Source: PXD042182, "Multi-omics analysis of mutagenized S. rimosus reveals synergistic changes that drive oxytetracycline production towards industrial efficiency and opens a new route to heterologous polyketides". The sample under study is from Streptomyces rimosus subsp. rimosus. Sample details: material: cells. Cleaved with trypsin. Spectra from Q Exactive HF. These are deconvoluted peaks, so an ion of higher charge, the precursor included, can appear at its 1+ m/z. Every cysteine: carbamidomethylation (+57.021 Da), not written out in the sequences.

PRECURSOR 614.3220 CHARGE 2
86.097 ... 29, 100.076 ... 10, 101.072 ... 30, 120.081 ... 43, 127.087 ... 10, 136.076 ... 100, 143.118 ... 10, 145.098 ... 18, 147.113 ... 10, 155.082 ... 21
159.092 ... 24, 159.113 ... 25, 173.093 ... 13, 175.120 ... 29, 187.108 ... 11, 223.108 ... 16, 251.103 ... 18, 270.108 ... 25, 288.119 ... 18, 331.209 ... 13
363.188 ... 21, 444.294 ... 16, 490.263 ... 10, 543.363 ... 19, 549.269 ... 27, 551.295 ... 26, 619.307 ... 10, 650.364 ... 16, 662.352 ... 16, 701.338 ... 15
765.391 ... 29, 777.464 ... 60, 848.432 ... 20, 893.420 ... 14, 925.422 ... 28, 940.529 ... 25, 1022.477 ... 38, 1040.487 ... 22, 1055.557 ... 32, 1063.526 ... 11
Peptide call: ATDYYAVLGVR (0.99)
Mods: none
Molecular formula: C56H86N14O17
Calculated monoisotopic mass: 1226.6295 Da
Precursor mass error: -0.1 ppm
Intensity explained: 45%
Source protein: Chaperone protein DnaJ (dnaJ2, A0ABY3Z798)
Protein positions: 2-12
Organism: Streptomyces rimosus
Order not shown by the fragments: A1-T2, Y5-A6, G9-V10
Fragment assignments: y1 at 175.12 | y3 at 331.21 | y4 at 444.29 | y5 at 543.36 | y7 at 777.46 | y8 at 940.53 | y9 at 1055.56 | b2 at 173.09 | b3 at 288.12 | b2-H2O at 155.08 | b3-H2O at 270.11 | a2 at 145.10 | imm L/I at 86.10 | imm Y at 136.08